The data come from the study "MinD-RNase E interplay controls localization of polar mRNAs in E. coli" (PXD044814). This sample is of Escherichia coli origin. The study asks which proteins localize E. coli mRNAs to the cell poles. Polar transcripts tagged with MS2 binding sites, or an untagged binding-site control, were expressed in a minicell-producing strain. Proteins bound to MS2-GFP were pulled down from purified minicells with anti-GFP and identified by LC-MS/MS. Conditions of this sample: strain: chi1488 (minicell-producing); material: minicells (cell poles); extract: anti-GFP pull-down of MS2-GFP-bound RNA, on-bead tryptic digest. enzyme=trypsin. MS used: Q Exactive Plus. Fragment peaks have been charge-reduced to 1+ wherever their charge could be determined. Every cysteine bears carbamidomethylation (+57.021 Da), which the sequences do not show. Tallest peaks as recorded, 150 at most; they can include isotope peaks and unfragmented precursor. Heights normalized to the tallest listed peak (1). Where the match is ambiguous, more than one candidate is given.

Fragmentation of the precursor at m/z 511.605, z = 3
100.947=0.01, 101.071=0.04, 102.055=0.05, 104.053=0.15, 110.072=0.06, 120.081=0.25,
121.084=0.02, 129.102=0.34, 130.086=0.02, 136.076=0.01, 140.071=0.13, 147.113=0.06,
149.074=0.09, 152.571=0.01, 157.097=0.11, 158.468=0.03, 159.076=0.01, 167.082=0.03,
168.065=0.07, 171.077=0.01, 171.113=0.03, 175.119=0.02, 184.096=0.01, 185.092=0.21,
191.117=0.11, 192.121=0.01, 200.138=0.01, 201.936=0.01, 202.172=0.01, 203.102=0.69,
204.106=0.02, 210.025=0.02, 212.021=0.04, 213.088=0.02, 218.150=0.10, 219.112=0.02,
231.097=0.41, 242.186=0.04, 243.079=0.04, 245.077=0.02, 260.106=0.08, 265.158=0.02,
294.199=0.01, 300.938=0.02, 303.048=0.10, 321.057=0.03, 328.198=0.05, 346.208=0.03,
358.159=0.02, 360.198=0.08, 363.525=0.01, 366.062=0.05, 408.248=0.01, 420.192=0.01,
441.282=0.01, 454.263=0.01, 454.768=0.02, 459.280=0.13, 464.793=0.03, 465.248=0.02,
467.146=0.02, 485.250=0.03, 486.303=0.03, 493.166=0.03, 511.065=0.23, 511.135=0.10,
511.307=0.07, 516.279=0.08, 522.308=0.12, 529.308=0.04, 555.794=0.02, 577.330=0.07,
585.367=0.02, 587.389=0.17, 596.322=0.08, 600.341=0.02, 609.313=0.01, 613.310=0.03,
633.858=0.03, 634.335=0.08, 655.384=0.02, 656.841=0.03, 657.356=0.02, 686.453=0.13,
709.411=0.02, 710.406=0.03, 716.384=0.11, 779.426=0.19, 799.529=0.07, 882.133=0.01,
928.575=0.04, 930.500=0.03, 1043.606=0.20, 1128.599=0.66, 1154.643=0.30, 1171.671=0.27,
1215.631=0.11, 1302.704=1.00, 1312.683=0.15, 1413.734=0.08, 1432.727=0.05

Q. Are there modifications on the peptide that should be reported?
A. Negative.

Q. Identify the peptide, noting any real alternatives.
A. {"TEMQDELVKLQAK": 0.99}

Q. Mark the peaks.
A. 101.071 Q immonium, 102.055 E immonium, 104.053 M immonium, 129.102 y(1)-H2O, 130.086 y(1)-NH3, 147.113 y(1), 200.138 y(2)-H2O, 203.102 a(2), 204.106 a(2) iso1, 213.088 b(2)-H2O, 218.150 y(2), 231.097 b(2), 242.186 internal-KL, 245.077 internal-DE, 260.106 internal-MQ, 294.199 y(5)++, 328.198 y(3)-H2O, 346.208 y(3), 358.159 internal-DEL, 441.282 y(4)-H2O, 464.793 y(8)++, 522.308 y(9)++, 577.330 y(10)-H2O++, 587.389 y(5), 686.453 y(6), 716.384 y(12)++, 799.529 y(7), 928.575 y(8), 1043.606 y(9), 1154.643 y(10)-NH3, 1171.671 y(10), 1302.704 y(11), 1413.734 y(12)-H2O

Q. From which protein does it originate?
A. Glycine betaine/proline betaine transport system ATP-binding protein ProV (proV, P14175), residues 201 to 213.

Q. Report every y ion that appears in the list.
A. y1, y2, y3, y5, y6, y7, y8, y9, y10, y11 and y12.